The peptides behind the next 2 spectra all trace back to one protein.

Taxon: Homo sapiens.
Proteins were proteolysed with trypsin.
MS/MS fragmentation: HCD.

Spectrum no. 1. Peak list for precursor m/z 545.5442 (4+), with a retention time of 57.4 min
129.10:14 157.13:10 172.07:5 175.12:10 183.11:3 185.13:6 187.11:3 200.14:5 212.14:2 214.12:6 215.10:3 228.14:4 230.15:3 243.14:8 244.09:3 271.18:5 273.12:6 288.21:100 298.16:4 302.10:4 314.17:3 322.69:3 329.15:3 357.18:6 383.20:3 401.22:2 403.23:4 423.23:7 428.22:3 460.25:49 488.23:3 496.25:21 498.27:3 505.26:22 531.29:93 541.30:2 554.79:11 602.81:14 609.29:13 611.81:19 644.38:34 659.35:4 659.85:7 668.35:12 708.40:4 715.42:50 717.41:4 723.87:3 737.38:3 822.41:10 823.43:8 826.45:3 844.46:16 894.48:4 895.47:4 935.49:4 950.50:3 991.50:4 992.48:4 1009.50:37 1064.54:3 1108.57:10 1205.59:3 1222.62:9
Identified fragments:
175.12,y1 +R
288.21,y2 +L
460.25,y4 +GD
531.29,y5 +A
644.38,y6 +I
322.69,y6^2+
715.42,y7 +A
844.46,y8 +E
172.07,b2 +NG
273.12,b3 +T
401.22,b4 +K
498.27,b5 +P
298.16,b6^2+ +P
708.40,b7 +L
823.43,b8 +D
1009.50,b10 +AD
505.26,b10^2+
1108.57,b11 +V
554.79,b11^2+
1222.62,b12 +N
611.81,b12^2+
668.35,b13^2+ +L
271.18,y2-NH3
826.45,y8-H2O
383.20,b4-H2O
991.50,b10-H2O
992.48,b10-NH3
496.25,b10-H2O^2+
1205.59,b12-NH3
602.81,b12-H2O^2+
659.35,b13-H2O^2+
723.87,b14-H2O^2+
157.13,internal-AI-CO
185.13,internal-AI
187.11,internal-DV-CO
200.14,internal-NL-CO
212.14,internal-TK-H2O
214.12,internal-VN
215.10,internal-DV
228.14,internal-NL
230.15,internal-TK
243.14,internal-LE
244.09,internal-AGD
302.10,internal-DAD
314.17,internal-LEA
329.15,internal-DVN
357.18,internal-NLE
423.23,internal-PPLD
428.22,internal-NLEA
609.29,internal-PPLDAD
Potential peptides:
* NGTKPPLDADVNLEAIAGDLR (prob. 0.99)

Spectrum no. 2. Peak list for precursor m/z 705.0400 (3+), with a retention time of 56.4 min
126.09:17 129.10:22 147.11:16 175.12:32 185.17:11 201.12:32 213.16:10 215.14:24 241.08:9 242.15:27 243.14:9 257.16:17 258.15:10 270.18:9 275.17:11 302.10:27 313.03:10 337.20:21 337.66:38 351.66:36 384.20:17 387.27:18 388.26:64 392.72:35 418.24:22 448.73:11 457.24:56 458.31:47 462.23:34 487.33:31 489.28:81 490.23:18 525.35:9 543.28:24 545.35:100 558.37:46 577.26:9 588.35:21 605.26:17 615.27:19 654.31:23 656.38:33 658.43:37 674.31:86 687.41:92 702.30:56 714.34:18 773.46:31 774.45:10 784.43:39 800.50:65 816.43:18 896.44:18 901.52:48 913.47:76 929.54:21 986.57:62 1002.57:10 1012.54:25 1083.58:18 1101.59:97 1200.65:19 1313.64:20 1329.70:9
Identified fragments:
147.11,y1 +K
275.17,y2 +Q
388.26,y3 +L
487.33,y4 +V
558.37,y5 +A
687.41,y6 +E
800.50,y7 +I
929.54,y8 +E
986.57,y9 +G
1101.59,y10 +D
1200.65,y11 +V
1329.70,y12 +E
543.28,b4
784.43,b6 +LQ
392.72,b6^2+
913.47,b7 +E
457.24,b7^2+
1012.54,b8 +V
1313.64,b11 +DGE
129.10,y1-H2O
257.16,y2-H2O
258.15,y2-NH3
1083.58,y10-H2O
384.20,b6-NH3^2+
896.44,b7-NH3
448.73,b7-NH3^2+
185.17,internal-VL-CO
213.16,internal-VL
215.14,internal-EI-CO
242.15,internal-LQ
243.14,internal-EI
302.10,internal-DGE
Potential peptides:
* [+42.0106]-KKEDLQEVDGEIEAVLQK (prob. 0.85)

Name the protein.
Nuclear valosin-containing protein-like (NVL, O15381).

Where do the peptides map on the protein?
KKEDLQEVDGEIEAVLQK (231-248), NGTKPPLDADVNLEAIAGDLR (764-784).

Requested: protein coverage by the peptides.
That is 39 of 856 residues, so 5%.